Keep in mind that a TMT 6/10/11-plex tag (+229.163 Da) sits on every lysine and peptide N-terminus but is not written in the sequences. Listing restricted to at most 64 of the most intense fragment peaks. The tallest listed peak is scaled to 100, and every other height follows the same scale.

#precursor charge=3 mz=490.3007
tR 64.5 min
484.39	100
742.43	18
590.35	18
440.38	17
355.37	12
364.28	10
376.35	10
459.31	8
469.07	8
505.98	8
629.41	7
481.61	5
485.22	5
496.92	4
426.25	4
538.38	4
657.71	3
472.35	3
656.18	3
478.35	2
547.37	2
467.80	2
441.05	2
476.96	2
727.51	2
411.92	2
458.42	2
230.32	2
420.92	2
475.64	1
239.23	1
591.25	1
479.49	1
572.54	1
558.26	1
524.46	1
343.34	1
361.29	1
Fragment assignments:
y1	376.35
y3	590.35
y4	727.51
y4 2+	364.28
y7 2+	505.98
b2	459.31
b4	629.41
b5	742.43
b6 2+	440.38
b8 2+	547.37
y2-NH3	472.35
y4-H2O 2+	355.37
y7-H2O 2+	496.92
b8-H2O 2+	538.38
precursor-H2O 3+	484.39
y3 M+1	591.25
Putative peptide: NDVAIHTLK, probability 98%
Modifications: only the fixed ones
Monoisotopic mass: 1467.8815 Da
Precursor mass error: -0.8 ppm
Explained intensity: 81%
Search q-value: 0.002
Source protein: T-cell immunomodulatory protein (Itfg1, Q99KW9)
Protein positions: 420-428
Protein's organism: Mus musculus
Neutral mass: 1467.880 Da
Order taken from the database: N1-D2, V3-A4, T7-L8

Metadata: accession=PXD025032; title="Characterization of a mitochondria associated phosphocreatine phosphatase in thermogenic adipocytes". organism=Mus musculus. Proteolysis was carried out with trypsin. The instrument was Orbitrap Fusion Lumos, and the fragmentation method was CID. Low-resolution MS/MS; allow 0.5 m/z on fragment masses.